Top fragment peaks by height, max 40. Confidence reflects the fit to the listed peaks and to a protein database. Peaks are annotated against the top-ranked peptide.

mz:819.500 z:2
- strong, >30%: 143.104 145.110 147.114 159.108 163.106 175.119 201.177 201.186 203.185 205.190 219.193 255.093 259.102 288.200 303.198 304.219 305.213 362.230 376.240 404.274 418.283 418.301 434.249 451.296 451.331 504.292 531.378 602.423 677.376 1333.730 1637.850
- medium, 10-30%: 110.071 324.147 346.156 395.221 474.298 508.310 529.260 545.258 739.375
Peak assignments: 376.24 [y5++] | 418.30 [b1+ +[+304.2054]-L] | 531.38 [b2+ +L] | 602.42 [b3+ +A] | 305.21 [tag ion]
Suggested sequence: [+304.2054]-LLALGDSGVGK[+304.2054] (90%)
Modified residues: an iTRAQ 8-plex tag on the N-terminus and an iTRAQ 8-plex tag on K11 | Elemental formula: C59[13C]14H128N18[15N]2O21 | Monoisotopic mass: 1636.9973 Da | Share of listed intensity explained: 17% | Bonds covered: 4 of 10 | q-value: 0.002 | Protein: Ras-related protein Rab-27B (Rab27b, Q99P74) | Protein positions: 12-22 | Taxon: Rattus norvegicus | Measured neutral mass: 1636.985 Da | Order taken from the database: L4-D6, S7-K11

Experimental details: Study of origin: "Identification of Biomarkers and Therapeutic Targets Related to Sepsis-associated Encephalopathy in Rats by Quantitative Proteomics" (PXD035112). organism=Rattus norvegicus. The study looks for brain proteins altered in sepsis-associated encephalopathy in a rat model. Rats got cecal ligation and puncture (CLP) or sham surgery, whole brains were taken 24 h later, and pooled brain lysates from both groups were compared by isobaric-labelled quantitative proteomics. Sample conditions: strain: Sprague-Dawley; material: whole brain tissue; time: 24 h after surgery; mixed groups: cecal ligation and puncture sepsis and sham surgery. Cleavage enzyme: trypsin. MS instrument: TripleTOF 5600.